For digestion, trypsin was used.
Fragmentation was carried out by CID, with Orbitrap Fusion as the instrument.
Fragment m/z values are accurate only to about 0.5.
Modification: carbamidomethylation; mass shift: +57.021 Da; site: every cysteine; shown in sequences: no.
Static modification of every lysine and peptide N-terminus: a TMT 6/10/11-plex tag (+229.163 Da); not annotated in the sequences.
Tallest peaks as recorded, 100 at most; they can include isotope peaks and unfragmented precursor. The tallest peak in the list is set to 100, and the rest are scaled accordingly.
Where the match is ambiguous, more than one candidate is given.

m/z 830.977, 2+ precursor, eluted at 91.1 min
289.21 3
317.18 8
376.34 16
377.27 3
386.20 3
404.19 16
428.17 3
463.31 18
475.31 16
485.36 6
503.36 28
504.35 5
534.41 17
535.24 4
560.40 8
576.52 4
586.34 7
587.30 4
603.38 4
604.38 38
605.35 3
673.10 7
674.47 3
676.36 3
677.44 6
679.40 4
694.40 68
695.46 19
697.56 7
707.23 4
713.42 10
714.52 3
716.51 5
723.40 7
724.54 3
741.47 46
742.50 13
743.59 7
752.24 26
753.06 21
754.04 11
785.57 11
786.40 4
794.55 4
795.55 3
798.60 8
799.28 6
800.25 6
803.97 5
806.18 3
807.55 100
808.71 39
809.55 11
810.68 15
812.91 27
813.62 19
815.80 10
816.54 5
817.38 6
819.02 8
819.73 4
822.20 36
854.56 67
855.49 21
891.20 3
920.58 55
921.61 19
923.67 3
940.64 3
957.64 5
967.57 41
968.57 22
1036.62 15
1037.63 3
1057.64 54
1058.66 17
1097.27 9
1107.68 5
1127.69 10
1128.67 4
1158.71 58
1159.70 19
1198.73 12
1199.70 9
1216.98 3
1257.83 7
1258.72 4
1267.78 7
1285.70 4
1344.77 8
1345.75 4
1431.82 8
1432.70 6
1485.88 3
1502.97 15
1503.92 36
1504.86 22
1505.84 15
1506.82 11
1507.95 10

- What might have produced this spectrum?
  SSVTHLLCASK (confident, 99%)

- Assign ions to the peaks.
  376.34 -> y1 +K; 463.31 -> y2 +S; 534.41 -> y3 +A; 694.40 -> y4 +C; 807.55 -> y5 +L; 920.58 -> y6 +L; 1057.64 -> y7 +H; 1158.71 -> y8 +T; 1257.83 -> y9 +V; 1344.77 -> y10 +S; 673.10 -> y10++; 317.18 -> b1 +S; 404.19 -> b2 +S; 503.36 -> b3 +V; 604.38 -> b4 +T; 741.47 -> b5 +H; 854.56 -> b6 +L; 967.57 -> b7 +L; 1127.69 -> b8 +C; 1198.73 -> b9 +A; 1285.70 -> b10 +S; 676.36 -> y4-H2O; 677.44 -> y4-NH3; 386.20 -> b2-H2O; 485.36 -> b3-H2O; 586.34 -> b4-H2O; 723.40 -> b5-H2O; 1267.78 -> b10-H2O; 289.21 -> a1; 475.31 -> a3; 713.42 -> a5; 822.20 -> p-H2O++; 377.27 -> y1 M+1; 504.35 -> b3 M+1; 535.24 -> y3 M+1; 605.35 -> b4 M+1; 695.46 -> y4 M+1; 724.54 -> b5-H2O M+1; 742.50 -> b5 M+1; 808.71 -> y5 M+1; 855.49 -> b6 M+1; 921.61 -> y6 M+1; 968.57 -> b7 M+1; 1058.66 -> y7 M+1; 1128.67 -> b8 M+1; 1159.70 -> y8 M+1; 1199.70 -> b9 M+1; 1258.72 -> y9 M+1; 1345.75 -> y10 M+1

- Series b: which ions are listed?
  b1, b2, b3, b4, b5, b6, b7, b8, b9 and b10.

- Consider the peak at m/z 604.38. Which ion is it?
  For m/z 604.38, the assignment is b4: the first 4 residues (SSVT), charge 1+.